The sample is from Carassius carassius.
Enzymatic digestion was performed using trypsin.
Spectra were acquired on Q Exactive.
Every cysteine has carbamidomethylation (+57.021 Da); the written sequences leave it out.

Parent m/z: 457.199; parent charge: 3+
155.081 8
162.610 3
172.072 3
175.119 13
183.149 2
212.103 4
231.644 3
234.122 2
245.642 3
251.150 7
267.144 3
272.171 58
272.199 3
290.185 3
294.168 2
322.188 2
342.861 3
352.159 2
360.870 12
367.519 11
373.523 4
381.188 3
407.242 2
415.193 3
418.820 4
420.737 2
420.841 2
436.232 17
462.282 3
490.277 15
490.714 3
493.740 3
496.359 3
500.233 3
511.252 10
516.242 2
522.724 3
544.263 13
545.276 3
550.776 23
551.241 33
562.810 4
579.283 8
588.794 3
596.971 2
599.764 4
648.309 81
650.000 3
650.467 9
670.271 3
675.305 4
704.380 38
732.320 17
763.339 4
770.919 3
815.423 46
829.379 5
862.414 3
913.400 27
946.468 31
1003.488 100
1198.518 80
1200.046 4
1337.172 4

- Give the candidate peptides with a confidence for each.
  #1 GGGPGMGGGRFS(+79.97)PR	99%

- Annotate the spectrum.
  [(155.08, "GP internal"), (172.07, "b3"), (175.12, "y1"), (212.10, "GGP internal"), (272.17, "y2"), (522.72, "y9++"), (550.78, "y11-H3PO4++"), (551.24, "y10++"), (579.28, "y12-H3PO4++"), (599.76, "y11++"), (815.42, "y8-H3PO4"), (913.40, "y8"), (946.47, "y9-H3PO4"), (1003.49, "y10-H3PO4"), (1198.52, "y11")]

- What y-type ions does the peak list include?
  y1, y2, y8, y9, y10 and y11.

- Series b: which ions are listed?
  b3.

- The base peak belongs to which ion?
  Ion: y10-H3PO4. m/z: 1003.488. Corresponds to the last 10 residues (GMGGGRFSPR), charge 1+ after loss of phosphoric acid.